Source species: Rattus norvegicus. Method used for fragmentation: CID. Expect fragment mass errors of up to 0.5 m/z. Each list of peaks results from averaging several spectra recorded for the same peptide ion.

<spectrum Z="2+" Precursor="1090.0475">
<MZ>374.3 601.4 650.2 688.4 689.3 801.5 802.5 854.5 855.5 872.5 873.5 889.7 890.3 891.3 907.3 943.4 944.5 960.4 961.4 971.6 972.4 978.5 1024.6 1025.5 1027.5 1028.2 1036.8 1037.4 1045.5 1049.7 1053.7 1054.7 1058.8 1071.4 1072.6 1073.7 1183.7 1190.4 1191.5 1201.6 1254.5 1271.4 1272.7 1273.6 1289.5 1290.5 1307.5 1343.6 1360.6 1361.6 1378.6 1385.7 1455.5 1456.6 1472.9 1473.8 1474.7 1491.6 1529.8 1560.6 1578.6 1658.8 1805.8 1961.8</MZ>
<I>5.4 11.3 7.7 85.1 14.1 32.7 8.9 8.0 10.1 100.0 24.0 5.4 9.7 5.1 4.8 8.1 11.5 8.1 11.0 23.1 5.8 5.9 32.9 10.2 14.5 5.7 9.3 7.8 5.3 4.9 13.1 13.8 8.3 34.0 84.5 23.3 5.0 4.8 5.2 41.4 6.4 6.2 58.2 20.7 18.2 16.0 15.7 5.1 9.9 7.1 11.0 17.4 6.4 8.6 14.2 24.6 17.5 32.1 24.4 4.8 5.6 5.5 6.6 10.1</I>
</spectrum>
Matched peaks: y4 (374.3) | y6 +NL (601.4) | y7 +S (688.4) | y8 +I (801.5) | y9 +A (872.5) | y10 +V (971.6) | y11 +T (1072.6) | y12 +E (1201.6) | y13 +A (1272.7) | y14 +L (1385.7) | y15 +S (1472.9) | y16 +G (1529.8) | y17 +E (1658.8) | b5 (650.2) | b8 +GSL (907.3) | b9 +A (978.5) | b12 +ETV (1307.5) | b13 +A (1378.6) | b14 +I (1491.6) | b15 +S (1578.6) | b17 +NL (1805.8) | b19 +GV (1961.8) | y9-H2O (854.5) | y9-NH3 (855.5) | y12-H2O (1183.7) | b8-NH3 (890.3) | b9-H2O (960.4) | b9-NH3 (961.4) | b11-H2O (1190.4) | b11-NH3 (1191.5) | b12-H2O (1289.5) | b13-H2O (1360.6) | b14-H2O (1473.8) | b15-H2O (1560.6) | y8 isotope (802.5) | y9 isotope (873.5) | b8-NH3 isotope (891.3) | y10 isotope (972.4) | y11 isotope (1073.7) | y13 isotope (1273.6) | b14-H2O isotope (1474.7)
Proposed peptide: YENNEGSLAETVAISNLGVAK (prob. 99%)
Modified residues: none
Calculated monoisotopic mass: 2178.0804 Da
Intensity explained: 76%
Residues the ladder does not order: Y1-N4, N16-L17, G18-V19, A20-K21